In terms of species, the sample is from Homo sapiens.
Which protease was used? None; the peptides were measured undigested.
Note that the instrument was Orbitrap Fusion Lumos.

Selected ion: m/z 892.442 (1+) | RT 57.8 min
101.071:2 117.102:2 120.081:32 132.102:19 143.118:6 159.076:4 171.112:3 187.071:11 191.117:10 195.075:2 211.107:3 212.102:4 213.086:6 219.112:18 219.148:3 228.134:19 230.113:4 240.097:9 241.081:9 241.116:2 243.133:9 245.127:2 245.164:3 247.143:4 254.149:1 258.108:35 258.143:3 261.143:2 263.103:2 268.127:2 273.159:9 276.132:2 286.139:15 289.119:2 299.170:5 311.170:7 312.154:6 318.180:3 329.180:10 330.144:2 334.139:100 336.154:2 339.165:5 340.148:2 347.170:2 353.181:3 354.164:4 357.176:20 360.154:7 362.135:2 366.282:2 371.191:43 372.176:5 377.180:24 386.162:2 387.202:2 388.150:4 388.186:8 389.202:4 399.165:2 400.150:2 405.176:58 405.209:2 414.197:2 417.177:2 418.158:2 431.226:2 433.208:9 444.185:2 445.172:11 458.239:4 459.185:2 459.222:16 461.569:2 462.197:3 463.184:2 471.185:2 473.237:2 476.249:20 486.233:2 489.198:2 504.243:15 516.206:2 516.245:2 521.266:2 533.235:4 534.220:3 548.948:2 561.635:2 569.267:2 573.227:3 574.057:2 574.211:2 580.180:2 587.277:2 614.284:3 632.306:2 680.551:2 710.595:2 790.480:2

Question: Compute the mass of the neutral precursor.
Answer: The value is 891.435 Da, the product of (m/z − 1.00728) and 1.

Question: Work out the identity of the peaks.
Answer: y(1)+ at 132.102, y(2)+ at 261.143, y(3)+ at 389.202, b(2)+ at 219.112, b(3)+ at 334.139, b(4)+ at 405.176, b(5)+ at 504.243, b(6)+ at 632.306, y(2)-H2O+ at 243.133, y(3)-H2O+ at 371.191, b(5)-H2O+ at 486.233, a(2)+ at 191.117, a(4)+ at 377.180, a(5)+ at 476.249, int. ADA at 258.108, int. DAV at 286.139, int. AVQ at 299.170, int. VQE-H2O at 339.165, int. VQE at 357.176, int. DAVQ at 414.197, imm(Q) at 101.071, imm(F) at 120.081

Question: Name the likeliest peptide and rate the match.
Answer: FADAVQEL
Posterior probability: 0.98

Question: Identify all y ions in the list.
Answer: y1, y2 and y3.

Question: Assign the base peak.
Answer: The peak at m/z 334.139 is the ion b(3)+, which here means the first 3 residues (FAD), charge 1+.

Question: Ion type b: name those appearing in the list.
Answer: b2, b3, b4, b5 and b6.

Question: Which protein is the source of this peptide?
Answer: DNA replication licensing factor MCM7 (MCM7, P33993), residues 77 to 84.